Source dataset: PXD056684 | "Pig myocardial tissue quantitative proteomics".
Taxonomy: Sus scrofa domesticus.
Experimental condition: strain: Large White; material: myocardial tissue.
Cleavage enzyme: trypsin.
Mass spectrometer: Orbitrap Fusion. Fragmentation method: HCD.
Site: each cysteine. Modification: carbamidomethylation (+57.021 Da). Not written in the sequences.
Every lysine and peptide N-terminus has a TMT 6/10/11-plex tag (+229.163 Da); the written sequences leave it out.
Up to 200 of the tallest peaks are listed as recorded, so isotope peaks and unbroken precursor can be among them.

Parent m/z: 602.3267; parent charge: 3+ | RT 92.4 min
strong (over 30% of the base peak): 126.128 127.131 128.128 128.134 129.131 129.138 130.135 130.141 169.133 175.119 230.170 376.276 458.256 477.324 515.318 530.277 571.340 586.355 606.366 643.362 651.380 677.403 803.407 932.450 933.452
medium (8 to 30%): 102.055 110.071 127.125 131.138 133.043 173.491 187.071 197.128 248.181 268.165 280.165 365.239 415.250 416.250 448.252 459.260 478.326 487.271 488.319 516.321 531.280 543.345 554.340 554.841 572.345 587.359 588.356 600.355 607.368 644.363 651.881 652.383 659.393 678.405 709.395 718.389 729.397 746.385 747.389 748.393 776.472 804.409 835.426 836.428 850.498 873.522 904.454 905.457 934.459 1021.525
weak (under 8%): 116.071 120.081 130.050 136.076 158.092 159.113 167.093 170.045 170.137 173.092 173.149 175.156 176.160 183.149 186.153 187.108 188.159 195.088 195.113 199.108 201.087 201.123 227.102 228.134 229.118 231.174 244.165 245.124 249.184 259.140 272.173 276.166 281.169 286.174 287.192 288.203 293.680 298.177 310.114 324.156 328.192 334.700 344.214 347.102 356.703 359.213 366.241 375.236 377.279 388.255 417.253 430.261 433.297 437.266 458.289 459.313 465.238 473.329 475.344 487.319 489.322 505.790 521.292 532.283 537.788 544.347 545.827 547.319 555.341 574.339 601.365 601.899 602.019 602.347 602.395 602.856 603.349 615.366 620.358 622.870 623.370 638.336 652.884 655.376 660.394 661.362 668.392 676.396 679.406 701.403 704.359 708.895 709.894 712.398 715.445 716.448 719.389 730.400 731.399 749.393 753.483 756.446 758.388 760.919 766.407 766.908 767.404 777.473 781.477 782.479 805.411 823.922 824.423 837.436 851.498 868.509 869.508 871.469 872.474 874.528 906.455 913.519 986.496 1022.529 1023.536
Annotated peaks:
- 376.276: y1
- 477.324: y2
- 606.366: y3
- 677.403: y4
- 776.472: y5
- 873.522: y6
- 437.266: y6++
- 416.250: b1
- 515.318: b2
- 586.355: b3
- 746.385: b4
- 803.407: b5
- 932.450: b6
- 459.313: y2-H2O
- 588.356: y3-H2O
- 659.393: y4-H2O
- 521.292: y8-H2O++
- 388.255: a1
- 487.319: a2
- 718.389: a4
- 904.454: a6
- 268.165: PVA internal
- 347.102: CGE internal
- 102.055: imm(E)
- 133.043: imm(C(cam))
- 230.170: cleaved tag
- 126.128: reporter ion
- 127.125: reporter ion
- 127.131: reporter ion
- 128.128: reporter ion
- 128.134: reporter ion
- 129.131: reporter ion
- 129.138: reporter ion
- 130.135: reporter ion
- 130.141: reporter ion
- 131.138: reporter ion
- 231.174: cleaved tag isotope
- 377.279: y1 isotope
- 417.253: b1 isotope
- 478.326: y2 isotope
- 516.321: b2 isotope
- 587.359: b3 isotope
- 607.368: y3 isotope
- 660.394: y4-H2O isotope
- 678.405: y4 isotope
- 679.406: y4 2nd isotope
- 719.389: a4 isotope
- 747.389: b4 isotope
- 777.473: y5 isotope
- 804.409: b5 isotope
- 805.411: b5 2nd isotope
- 874.528: y6 isotope
- 905.457: a6 isotope
- 906.455: a6 2nd isotope
- 933.452: b6 isotope
- 934.459: b6 2nd isotope
Sequence: WVACGEPVAETK
Assignment confidence: very strong
Precursor mass error: -0.7 ppm
Matched intensity: 49%
Bond coverage: 11 of 11
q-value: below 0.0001
Precursor neutral mass: 1803.958 Da
Probable co-eluting peptide: NNLPISVSSNVSVSR (3+, m/z 601.34): y1 175.119, y4 448.252, b2 458.256, y5 547.319, b3 571.340, y6 661.362, b4 668.392, y7 748.393, b5 781.477, y8 835.426, b6 868.509, y10 1021.525